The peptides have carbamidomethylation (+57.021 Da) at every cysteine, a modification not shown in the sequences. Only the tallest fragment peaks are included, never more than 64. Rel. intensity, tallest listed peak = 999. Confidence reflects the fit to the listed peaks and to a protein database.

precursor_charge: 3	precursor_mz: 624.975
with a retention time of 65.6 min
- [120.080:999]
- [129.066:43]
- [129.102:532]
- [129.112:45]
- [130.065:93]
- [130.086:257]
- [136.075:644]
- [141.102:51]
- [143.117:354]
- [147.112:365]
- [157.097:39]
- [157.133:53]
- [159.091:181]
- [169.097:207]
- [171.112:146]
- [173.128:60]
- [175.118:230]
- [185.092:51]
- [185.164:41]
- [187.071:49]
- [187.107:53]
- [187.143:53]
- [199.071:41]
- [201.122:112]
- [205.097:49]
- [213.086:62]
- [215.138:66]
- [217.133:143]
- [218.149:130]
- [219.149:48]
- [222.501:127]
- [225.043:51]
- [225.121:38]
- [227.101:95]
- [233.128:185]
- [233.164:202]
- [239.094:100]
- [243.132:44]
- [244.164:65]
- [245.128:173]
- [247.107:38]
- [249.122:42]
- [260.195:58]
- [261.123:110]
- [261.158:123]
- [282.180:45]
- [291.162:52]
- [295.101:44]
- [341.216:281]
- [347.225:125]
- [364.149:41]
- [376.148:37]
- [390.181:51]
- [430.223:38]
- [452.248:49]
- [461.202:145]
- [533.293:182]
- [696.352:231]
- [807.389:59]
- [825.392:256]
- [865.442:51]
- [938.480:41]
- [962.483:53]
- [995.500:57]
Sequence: PAISTFSSSGIEYGESLK (99%)
Calculated monoisotopic mass: 1871.9153 Da; Share of listed intensity explained: 60%; Bonds covered: 10 of 17; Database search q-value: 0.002; Taxon: Mus musculus; Precursor neutral mass: 1871.903 Da
Explained peaks: [(120.080, "immonium F"), (129.102, "y1-H2O"), (130.086, "y1-NH3"), (136.075, "immonium Y"), (141.102, "a2"), (143.117, "int(GI-CO)"), (147.112, "y1"), (169.097, "b2"), (171.112, "int(GI)"), (173.128, "int(IS-CO)"), (187.071, "int(GE)"), (201.122, "int(IS)"), (215.138, "int(IE-CO)"), (225.121, "int(IE-H2O)"), (243.132, "int(IE)"), (249.122, "int(TF)"), (260.195, "y2"), (282.180, "b3"), (347.225, "y3"), (452.248, "b5-H2O"), (533.293, "y5"), (696.352, "y6"), (807.389, "y7-H2O"), (825.392, "y7"), (938.480, "y8"), (995.500, "y9")]

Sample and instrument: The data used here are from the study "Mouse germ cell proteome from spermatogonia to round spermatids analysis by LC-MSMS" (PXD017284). The sample derives from Mus musculus. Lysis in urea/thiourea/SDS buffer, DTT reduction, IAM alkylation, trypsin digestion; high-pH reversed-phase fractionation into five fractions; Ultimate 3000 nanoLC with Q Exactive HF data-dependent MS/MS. Peptides were generated by digestion with trypsin. For these measurements the instrument was Q Exactive HF and fragmentation was done by HCD.